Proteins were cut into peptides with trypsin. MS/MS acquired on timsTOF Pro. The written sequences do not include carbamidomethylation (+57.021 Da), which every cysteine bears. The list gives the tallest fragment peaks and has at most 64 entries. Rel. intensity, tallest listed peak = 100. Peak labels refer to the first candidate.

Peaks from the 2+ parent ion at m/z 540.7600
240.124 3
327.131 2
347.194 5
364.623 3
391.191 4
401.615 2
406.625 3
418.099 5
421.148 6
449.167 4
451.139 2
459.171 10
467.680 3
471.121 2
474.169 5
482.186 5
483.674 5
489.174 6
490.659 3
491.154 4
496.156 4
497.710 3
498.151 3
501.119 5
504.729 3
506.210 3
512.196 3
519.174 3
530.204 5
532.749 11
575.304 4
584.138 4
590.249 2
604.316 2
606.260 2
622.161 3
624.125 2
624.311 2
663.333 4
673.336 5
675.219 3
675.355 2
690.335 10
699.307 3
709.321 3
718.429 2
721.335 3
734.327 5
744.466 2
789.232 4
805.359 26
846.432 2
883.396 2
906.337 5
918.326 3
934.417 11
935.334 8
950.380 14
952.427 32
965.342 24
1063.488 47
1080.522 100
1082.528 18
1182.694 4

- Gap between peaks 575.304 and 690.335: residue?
  Subtraction gives 115.031, which matches the residue mass of aspartate (D) (115.027).

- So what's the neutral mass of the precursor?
  1079.505 Da; that is (m/z − 1.00728) times 2.

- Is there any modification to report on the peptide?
  None.

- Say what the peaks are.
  {"347.19": "y3 +AEK", "575.30": "y5 +LD", "690.34": "y6 +D", "952.43": "y8 +FD", "391.19": "b3 +KFD", "734.33": "b6 +DLD", "805.36": "b7 +A", "934.42": "b8 +E", "1080.52": "parent"}

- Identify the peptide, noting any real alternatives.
  1) KFDDLDAEK | good

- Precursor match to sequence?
  The computed m/z is 540.7640; the error is therefore -7.5 ppm.

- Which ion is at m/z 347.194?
  That peak, m/z 347.194, is y3: the last 3 residues (AEK), charge 1+.